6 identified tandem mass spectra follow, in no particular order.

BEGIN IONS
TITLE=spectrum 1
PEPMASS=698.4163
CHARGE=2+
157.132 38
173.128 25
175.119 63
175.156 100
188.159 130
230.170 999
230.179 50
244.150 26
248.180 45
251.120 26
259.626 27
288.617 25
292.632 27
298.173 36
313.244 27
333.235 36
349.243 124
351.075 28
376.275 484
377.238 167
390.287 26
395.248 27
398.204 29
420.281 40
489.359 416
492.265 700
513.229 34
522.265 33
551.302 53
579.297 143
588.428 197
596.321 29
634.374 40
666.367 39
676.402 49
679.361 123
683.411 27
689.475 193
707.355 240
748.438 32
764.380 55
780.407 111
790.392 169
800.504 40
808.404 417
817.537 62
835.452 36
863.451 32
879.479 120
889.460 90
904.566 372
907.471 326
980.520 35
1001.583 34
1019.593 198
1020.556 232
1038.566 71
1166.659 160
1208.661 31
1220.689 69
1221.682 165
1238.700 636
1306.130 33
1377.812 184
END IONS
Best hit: (tmt)-FDSQTVLK(tmt)
Confidence: secure
Modified residues: a TMT 6/10/11-plex tag on the N-terminus and a TMT 6/10/11-plex tag on K8
Calculated mass: 1394.8175 Da
Bonds covered: 7 of 7
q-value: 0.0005
Protein: Acyl-coenzyme A synthetase ACSM2, mitochondrial (Acsm2, Q8K0L3)
Protein positions: 292-299
Stretches of unproven order: none
Peak annotations: 376.28 -> y1; 489.36 -> y2; 588.43 -> y3; 689.48 -> y4; 817.54 -> y5; 904.57 -> y6; 1019.59 -> y7; 377.24 -> b1; 492.27 -> b2; 579.30 -> b3; 707.36 -> b4; 808.40 -> b5; 907.47 -> b6; 1020.56 -> b7; 800.50 -> y5-NH3; 1001.58 -> y7-H2O; 790.39 -> b5-H2O; 889.46 -> b6-H2O; 349.24 -> a1; 551.30 -> a3; 679.36 -> a4; 780.41 -> a5; 879.48 -> a6; 230.17 -> tag ion

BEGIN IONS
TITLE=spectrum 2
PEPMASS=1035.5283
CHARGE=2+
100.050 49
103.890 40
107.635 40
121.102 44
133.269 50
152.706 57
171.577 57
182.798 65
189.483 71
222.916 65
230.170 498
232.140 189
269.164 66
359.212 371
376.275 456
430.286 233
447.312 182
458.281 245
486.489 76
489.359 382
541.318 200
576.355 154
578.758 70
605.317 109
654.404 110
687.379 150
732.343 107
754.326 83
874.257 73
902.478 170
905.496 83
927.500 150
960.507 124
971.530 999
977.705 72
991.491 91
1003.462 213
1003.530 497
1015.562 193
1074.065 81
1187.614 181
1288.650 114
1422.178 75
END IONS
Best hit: (tmt)-EVM(ox)LTGDLGGM(ox)EEAK(tmt)
Confidence: secure
Modified residues: a TMT 6/10/11-plex tag on the N-terminus, oxidation on M3, oxidation on M11 and a TMT 6/10/11-plex tag on K15
Calculated mass: 2069.0426 Da
Bonds covered: 7 of 14
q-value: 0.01
Protein: Fibronectin type III domain-containing protein 3B (Fndc3b, Q6NWW9)
Protein positions: 1157-1171
Stretches of unproven order: L4-D7, L8-E12
Peak annotations: 376.28 -> y1; 447.31 -> y2; 576.36 -> y3; 359.21 -> b1; 458.28 -> b2; 605.32 -> b3; 991.49 -> b7; 902.48 -> y7-CH4SO; 1015.56 -> y8-CH4SO; 1187.61 -> y10-CH4SO; 1288.65 -> y11-CH4SO; 541.32 -> b3-CH4SO; 654.40 -> b4-CH4SO; 927.50 -> b7-CH4SO; 430.29 -> a2; 1003.53 -> p-CH4SO 2+; 230.17 -> tag ion

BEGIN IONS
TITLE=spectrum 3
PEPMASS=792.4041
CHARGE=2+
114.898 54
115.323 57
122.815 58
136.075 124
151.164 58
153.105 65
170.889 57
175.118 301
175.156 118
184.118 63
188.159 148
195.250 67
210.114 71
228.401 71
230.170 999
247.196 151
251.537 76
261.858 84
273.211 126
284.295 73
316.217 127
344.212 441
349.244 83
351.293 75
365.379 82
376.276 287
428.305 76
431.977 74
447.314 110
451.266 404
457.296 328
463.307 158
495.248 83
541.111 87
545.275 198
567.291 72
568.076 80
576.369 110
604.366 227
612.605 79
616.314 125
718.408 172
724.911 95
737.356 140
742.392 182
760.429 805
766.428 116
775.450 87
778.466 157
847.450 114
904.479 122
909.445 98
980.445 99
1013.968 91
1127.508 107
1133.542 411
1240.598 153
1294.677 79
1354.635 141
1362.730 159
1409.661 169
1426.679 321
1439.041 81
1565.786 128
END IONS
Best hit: (tmt)-NLFNEGNDIYR
Confidence: secure
Modified residues: a TMT 6/10/11-plex tag on the N-terminus
Calculated mass: 1582.7943 Da
Bonds covered: 8 of 10
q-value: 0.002
Protein: C3H1-type domain-containing protein (Zc3h7a, Q3UBH9)
Protein positions: 45-55
Stretches of unproven order: N7-D8, I9-Y10
Peak annotations: 175.12 -> y1; 451.27 -> y3; 737.36 -> y6; 980.45 -> y8; 1127.51 -> y9; 1240.60 -> y10; 344.21 -> b1; 457.30 -> b2; 604.37 -> b3; 718.41 -> b4; 847.45 -> b5; 904.48 -> b6; 1133.54 -> b8; 316.22 -> a1; 576.37 -> a3; 136.08 -> imm. Y; 230.17 -> tag ion

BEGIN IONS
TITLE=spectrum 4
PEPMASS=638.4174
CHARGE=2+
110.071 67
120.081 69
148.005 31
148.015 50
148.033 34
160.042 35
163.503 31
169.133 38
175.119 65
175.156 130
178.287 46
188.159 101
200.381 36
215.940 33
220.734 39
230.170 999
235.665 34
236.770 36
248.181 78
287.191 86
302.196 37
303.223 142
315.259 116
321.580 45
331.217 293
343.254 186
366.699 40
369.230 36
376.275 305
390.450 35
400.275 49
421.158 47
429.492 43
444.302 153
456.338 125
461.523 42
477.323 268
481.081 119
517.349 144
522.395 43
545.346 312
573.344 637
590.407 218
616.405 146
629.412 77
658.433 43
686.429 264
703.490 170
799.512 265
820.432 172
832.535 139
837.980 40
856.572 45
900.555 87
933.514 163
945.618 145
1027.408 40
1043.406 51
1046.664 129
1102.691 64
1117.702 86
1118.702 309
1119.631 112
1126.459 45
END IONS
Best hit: (tmt)-TLEILTK(tmt)
Confidence: probable
Modified residues: a TMT 6/10/11-plex tag on the N-terminus and a TMT 6/10/11-plex tag on K7
Calculated mass: 1274.8215 Da
Bonds covered: 6 of 6
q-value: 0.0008
Stretches of unproven order: none
Peak annotations: 376.28 -> y1; 477.32 -> y2; 590.41 -> y3; 703.49 -> y4; 832.54 -> y5; 945.62 -> y6; 331.22 -> b1; 444.30 -> b2; 573.34 -> b3; 686.43 -> b4; 799.51 -> b5; 900.56 -> b6; 303.22 -> a1; 545.35 -> a3; 658.43 -> a4; 629.41 -> p-H2O 2+; 230.17 -> tag ion

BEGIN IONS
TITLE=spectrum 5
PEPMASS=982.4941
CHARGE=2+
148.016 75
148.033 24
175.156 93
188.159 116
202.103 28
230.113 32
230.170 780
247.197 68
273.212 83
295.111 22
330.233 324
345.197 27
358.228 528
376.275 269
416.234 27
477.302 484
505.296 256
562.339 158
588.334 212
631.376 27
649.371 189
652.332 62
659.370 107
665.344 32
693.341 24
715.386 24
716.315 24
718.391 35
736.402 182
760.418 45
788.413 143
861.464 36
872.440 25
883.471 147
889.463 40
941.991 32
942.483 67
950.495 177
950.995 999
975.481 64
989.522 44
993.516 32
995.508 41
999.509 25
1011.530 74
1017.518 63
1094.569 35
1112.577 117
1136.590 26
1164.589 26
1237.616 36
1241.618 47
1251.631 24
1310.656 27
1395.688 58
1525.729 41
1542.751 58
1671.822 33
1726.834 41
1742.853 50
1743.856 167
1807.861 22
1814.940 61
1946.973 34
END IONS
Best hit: (tmt)-QFM(ox)AETQFSSGEK(tmt)
Confidence: secure
Modified residues: a TMT 6/10/11-plex tag on the N-terminus, oxidation on M3 and a TMT 6/10/11-plex tag on K13
Calculated mass: 1962.9763 Da
Bonds covered: 11 of 12
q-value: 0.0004
Protein: Caprin-1 (Caprin1, Q60865)
Protein positions: 296-308
Stretches of unproven order: G11-E12
Peak annotations: 376.28 -> y1; 562.34 -> y3; 649.37 -> y4; 736.40 -> y5; 883.47 -> y6; 1011.53 -> y7; 1112.58 -> y8; 1241.62 -> y9; 358.23 -> b1; 505.30 -> b2; 652.33 -> b3; 718.39 -> y5-H2O; 993.52 -> y7-H2O; 1094.57 -> y8-H2O; 1395.69 -> y11-CH4SO; 588.33 -> b3-CH4SO; 659.37 -> b4-CH4SO; 788.41 -> b5-CH4SO; 889.46 -> b6-CH4SO; 1017.52 -> b7-CH4SO; 1164.59 -> b8-CH4SO; 330.23 -> a1; 477.30 -> a2; 950.50 -> p-CH4SO 2+; 230.11 -> TQ internal; 295.11 -> FM(ox) internal; 230.17 -> tag ion

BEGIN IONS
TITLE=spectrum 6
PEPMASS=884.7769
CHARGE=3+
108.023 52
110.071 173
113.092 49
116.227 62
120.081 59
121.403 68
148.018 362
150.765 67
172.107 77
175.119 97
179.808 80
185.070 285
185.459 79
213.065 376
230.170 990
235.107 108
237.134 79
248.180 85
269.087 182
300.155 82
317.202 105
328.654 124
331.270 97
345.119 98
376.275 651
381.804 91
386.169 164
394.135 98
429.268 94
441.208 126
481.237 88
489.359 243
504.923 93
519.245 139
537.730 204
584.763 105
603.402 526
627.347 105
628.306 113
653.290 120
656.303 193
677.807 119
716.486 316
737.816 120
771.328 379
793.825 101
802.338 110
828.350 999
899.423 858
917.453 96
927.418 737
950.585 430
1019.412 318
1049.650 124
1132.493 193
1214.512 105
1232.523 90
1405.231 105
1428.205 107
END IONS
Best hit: (tmt)-C(cam)EHDGVM(ox)TGANGEVSFINIK(tmt)
Confidence: secure
Modified residues: a TMT 6/10/11-plex tag on the N-terminus, carbamidomethylation on C1, oxidation on M7 and a TMT 6/10/11-plex tag on K20
Calculated mass: 2651.3089 Da
Bonds covered: 14 of 19
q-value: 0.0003
Protein: Eukaryotic translation initiation factor 3 subunit D (Eif3d, O70194)
Protein positions: 375-394
Stretches of unproven order: C1-E2, T8-G9, A10-G12, S15-F16
Peak annotations: 376.28 -> y1; 489.36 -> y2; 603.40 -> y3; 716.49 -> y4; 950.59 -> y6; 1049.65 -> y7; 519.25 -> b2; 656.30 -> b3; 328.65 -> b3 2+; 771.33 -> b4; 386.17 -> b4 2+; 828.35 -> b5; 927.42 -> b6; 537.73 -> b7 2+; 1232.52 -> b9; 737.82 -> b12 2+; 802.34 -> b13 2+; 1214.51 -> b9-H2O; 793.83 -> b13-NH3 2+; 628.31 -> a3; 899.42 -> a6; 235.11 -> SF internal; 110.07 -> imm. H; 120.08 -> imm. F; 230.17 -> tag ion

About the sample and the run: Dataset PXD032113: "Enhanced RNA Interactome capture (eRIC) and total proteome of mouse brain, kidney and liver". This sample is of Mus musculus origin. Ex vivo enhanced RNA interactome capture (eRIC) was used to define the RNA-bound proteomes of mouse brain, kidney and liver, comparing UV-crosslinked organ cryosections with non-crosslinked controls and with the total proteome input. Digestion was done with trypsin. Instrument | Orbitrap Fusion Lumos.